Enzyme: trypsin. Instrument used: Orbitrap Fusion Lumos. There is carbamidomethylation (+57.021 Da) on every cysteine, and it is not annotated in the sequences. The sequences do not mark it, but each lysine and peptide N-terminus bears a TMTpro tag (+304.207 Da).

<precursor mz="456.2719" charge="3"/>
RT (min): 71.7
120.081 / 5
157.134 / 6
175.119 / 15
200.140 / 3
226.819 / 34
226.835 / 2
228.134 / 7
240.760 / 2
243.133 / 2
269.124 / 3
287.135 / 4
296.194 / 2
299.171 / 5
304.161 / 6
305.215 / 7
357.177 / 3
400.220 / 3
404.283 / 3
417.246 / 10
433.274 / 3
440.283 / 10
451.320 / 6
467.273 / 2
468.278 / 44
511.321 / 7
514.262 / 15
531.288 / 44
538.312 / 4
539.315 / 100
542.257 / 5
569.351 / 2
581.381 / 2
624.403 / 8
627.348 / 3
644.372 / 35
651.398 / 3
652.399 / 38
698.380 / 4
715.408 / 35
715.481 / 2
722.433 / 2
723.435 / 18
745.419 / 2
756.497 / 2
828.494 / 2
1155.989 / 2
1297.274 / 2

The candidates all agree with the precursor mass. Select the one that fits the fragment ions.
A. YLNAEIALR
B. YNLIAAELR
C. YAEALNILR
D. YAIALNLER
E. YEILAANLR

Answer: D
Compare the matched b and y ions: 2 for A, 3 for B, 4 for C, 11 for D and 2 for E.

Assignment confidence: 0.99
Peak labels:
* 175.119 = y1
* 200.140 = LN-CO internal
* 228.134 = LN internal
* 243.133 = LE internal
* 287.135 = y2-NH3
* 299.171 = ALN internal
* 304.161 = y2
* 305.215 = cleaved tag
* 357.177 = NLE internal
* 400.220 = y3-NH3
* 417.246 = y3
* 440.283 = a1
* 468.278 = b1
* 511.321 = a2
* 514.262 = y4-NH3
* 531.288 = y4
* 539.315 = b2
* 624.403 = a3
* 627.348 = y5-NH3
* 644.372 = y5
* 652.399 = b3
* 698.380 = y6-NH3
* 715.408 = y6
* 723.435 = b4
* 828.494 = y7